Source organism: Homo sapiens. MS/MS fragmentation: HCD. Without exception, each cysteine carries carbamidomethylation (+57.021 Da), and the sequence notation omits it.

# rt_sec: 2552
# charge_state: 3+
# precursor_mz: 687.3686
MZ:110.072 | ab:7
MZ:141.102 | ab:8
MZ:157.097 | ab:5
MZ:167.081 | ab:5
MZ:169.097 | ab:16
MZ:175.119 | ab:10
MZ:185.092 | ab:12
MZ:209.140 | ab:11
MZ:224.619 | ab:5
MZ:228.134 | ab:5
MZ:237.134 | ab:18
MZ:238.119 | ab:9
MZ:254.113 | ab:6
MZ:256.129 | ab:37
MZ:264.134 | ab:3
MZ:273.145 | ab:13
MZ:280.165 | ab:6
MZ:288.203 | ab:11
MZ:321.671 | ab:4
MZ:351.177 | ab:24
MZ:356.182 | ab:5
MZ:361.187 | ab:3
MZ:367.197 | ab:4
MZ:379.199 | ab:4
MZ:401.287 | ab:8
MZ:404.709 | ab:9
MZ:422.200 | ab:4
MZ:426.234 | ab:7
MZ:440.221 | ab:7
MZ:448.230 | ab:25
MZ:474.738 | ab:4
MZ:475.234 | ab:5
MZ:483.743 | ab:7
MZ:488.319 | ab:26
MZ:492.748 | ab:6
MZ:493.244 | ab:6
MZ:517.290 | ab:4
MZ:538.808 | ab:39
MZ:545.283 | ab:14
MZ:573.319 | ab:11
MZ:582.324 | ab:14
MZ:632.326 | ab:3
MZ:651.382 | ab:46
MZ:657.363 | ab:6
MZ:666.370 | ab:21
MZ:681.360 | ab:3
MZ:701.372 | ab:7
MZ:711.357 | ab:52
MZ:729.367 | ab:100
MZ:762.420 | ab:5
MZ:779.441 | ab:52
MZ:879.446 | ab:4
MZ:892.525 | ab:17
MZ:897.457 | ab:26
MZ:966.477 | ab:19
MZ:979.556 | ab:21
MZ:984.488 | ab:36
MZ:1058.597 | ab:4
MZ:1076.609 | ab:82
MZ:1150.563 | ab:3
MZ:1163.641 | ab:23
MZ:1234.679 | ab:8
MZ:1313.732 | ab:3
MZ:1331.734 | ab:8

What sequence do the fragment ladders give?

The precursor ion (m/z 687.3686, charge 3+) has a neutral mass of 2059.084 Da.

Reading from the C-terminal end, the y series starts at water plus a proton (19.018):
y1 175.119: +156.101 = R
y2 288.203: +113.084 = L/I
y3 401.287: +113.084 = L/I
y4 488.319: +87.032 = S
y5 651.382: +163.063 = Y
y6 779.441: +128.059 = Q
y7 892.525: +113.084 = L/I
y8 979.556: +87.031 = S
y9 1076.609: +97.053 = P
y10 1163.641: +87.032 = S
y11 1234.679: +71.038 = A
y12 1331.734: +97.055 = P
Difference between MH+ and the last y ion: 728.36 = a gap (residues unknown)

b ions: N-terminus first, starting mass one proton (1.007):
b2 237.134: +236.127 = a gap consistent with H + V
b ion 351.177: +114.043 = possibly N, or G + G
b ion 448.230: +97.053 = P
b ion 545.283: +97.053 = P
b ion 729.367: +184.084 = a gap consistent with P + S
b ion 897.457: +168.090 = a gap consistent with A + P
b ion 984.488: +87.031 = S

Result: [236.127 Da][114.043 Da]PP[184.084 Da]PASPSLQYSLLR, incomplete where a mass is shown. L = Leu or Ile.

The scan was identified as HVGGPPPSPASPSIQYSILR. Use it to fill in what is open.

HV weighs 236.127, for the gap of 236.127.
GG weighs 114.043, for the gap of 114.043.
PS weighs 184.085, for the gap of 184.084.
Its calculated mass is 2059.085 Da, and the precursor gives 2059.084.

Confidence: near certain
Identified fragments:
imm(H): 110.072
internal PA-CO: 141.102
internal VG: 157.097
internal PS-H2O: 167.081
internal PA: 169.097
y1: 175.119
internal PS: 185.092
a2: 209.140
b5²⁺: 224.619
b2: 237.134
internal SPA-H2O: 238.119
internal SPA: 256.129
b6²⁺: 273.145
y2: 288.203
b7²⁺: 321.671
b4: 351.177
b8-H2O²⁺: 356.182
internal PPPS: 379.199
y3: 401.287
b9-H2O²⁺: 404.709
internal PSIQ: 426.234
b5: 448.230
b11-H2O²⁺: 483.743
y4: 488.319
b11²⁺: 492.748
a6: 517.290
y9²⁺: 538.808
b6: 545.283
y10-H2O²⁺: 573.319
y10²⁺: 582.324
b14-H2O²⁺: 632.326
y5: 651.382
y12-H2O²⁺: 657.363
y12²⁺: 666.370
precursor-H2O³⁺: 681.360
y13-NH3²⁺: 701.372
b8-H2O: 711.357
b8: 729.367
y6-NH3: 762.420
y6: 779.441
b10-H2O: 879.446
y7: 892.525
b10: 897.457
b11-H2O: 966.477
y8: 979.556
b11: 984.488
y9-H2O: 1058.597
y9: 1076.609
b13-H2O: 1150.563
y10: 1163.641
y11: 1234.679
y12-H2O: 1313.732
y12: 1331.734